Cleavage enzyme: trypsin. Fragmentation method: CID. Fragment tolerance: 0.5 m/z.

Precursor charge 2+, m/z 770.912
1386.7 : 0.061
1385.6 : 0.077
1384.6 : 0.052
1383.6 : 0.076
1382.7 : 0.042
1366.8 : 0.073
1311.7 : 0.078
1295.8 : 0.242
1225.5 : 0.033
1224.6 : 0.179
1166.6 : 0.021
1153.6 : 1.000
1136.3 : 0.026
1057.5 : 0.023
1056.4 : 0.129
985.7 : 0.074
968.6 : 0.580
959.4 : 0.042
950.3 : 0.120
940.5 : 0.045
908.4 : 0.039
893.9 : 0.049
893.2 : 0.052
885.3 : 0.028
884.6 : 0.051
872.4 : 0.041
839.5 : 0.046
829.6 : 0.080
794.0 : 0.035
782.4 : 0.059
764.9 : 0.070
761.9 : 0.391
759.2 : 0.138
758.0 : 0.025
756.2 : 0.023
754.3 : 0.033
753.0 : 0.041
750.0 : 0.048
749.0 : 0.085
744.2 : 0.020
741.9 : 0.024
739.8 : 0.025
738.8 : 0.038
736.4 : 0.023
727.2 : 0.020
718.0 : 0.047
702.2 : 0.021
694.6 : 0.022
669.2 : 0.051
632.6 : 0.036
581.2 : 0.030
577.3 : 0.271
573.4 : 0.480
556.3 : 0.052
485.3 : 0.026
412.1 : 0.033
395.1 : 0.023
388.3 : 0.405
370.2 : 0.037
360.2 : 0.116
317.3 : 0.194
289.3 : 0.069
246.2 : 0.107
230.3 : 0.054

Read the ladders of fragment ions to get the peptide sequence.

The precursor ion at m/z 770.912 carries charge 2+, so its neutral mass is 1539.809 Da.

y ladder from the C-terminus, baseline water + proton = 19.018:
y2 246.2: +227.2 = maybe A + R, or L/I + N, or Q + V; order not shown
y? 573.4: +327.2 = a gap (residues unknown)
y? 759.2: +185.8 = maybe W, or A + D, or E + G, or S + V; order not shown
y? 1056.4: +297.2 = maybe C(+57.02) + H; order not shown
y? 1153.6: +97.2 = P
y? 1224.6: +71.0 = A
The whole peptide (MH+) lies 316.2 above the last y ion, matching S with the terminal +229.16

The b series goes from the N-terminus, and its starting value is a proton (1.007):
b1 317.3: +316.3 = S with the terminal +229.16
b2 388.3: +71.0 = A
b3 485.3: +97.0 = P
b? 782.4: +297.1 = maybe C(+57.02) + H; order not shown
b? 839.5: +57.1 = G
b? 968.6: +129.1 = E
b? 1166.6: +198.0 = maybe P + T, or V + V; order not shown
b? 1295.8: +129.2 = E
b? 1366.8: +71.0 = A
Beyond the last b ion, up to the whole peptide (MH+, less water): 156.0 = R

So far the sequence reads [TMT6plex]-SAP[gap 297.1]GE[gap 198.0]EAR, with masses in place of the unread parts.

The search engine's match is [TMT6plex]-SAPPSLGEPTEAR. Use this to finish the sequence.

Gap 297.1 -> PSL (297.169)
Gap 198.0 -> PT (198.100)
Peptide mass: 1539.810 Da (calculated).

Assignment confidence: 99%
Explained peaks: y2 246.2; a1 289.3; b1 317.3; a2 360.2; b2-H2O 370.2; b2 388.3; b3 485.3; y5-NH3 556.3; y5 573.4; y11++ 577.3; y7 759.2; precursor-H2O++ 761.9; b6 782.4; b7 839.5; a8 940.5; b8 968.6; y10 1056.4; y10 M+1 1057.5; y11 1153.6; b10 1166.6; y12 1224.6; y12 M+1 1225.5; b11 1295.8; b12 1366.8